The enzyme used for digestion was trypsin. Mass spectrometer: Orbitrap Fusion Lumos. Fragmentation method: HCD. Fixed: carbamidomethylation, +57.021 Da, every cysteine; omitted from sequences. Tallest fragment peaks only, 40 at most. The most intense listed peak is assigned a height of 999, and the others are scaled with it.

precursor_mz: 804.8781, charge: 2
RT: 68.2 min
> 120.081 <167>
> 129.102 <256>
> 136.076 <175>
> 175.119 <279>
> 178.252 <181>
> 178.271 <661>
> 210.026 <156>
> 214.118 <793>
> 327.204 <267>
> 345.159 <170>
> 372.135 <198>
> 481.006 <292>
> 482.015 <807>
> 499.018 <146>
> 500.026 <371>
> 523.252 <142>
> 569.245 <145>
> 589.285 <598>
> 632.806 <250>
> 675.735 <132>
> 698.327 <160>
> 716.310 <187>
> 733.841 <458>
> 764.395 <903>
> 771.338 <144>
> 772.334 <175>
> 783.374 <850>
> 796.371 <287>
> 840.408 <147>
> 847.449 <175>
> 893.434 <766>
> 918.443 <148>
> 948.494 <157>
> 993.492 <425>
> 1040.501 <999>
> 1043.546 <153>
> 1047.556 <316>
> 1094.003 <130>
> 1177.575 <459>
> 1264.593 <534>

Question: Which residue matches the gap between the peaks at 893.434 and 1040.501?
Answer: The separation is 147.067, consistent with phenylalanine (F) at residue mass 147.068.

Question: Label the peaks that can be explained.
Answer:
mz,ion
175.119,y1
764.395,y6
893.434,y7
1040.501,y8
1177.575,y9
589.285,y9^2
1264.593,y10
632.806,y10^2
698.327,y11^2
733.841,y12^2
214.118,b2
345.159,b3
569.245,b5
716.310,b6
796.371,precursor-NH3^2
120.081,immonium F
136.076,immonium Y

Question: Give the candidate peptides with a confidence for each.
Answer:
1. [Carbamyl]-VAMSHFEPSEYIR (0.85)

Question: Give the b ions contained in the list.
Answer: b2, b3, b5 and b6.

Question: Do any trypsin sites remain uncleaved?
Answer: No missed sites.

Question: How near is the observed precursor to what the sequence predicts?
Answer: The mass error is +0.9 ppm, as the calculated m/z is 804.8774.

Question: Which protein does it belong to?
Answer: Aconitate hydratase, mitochondrial (Aco2, Q99KI0), residues 32 to 44.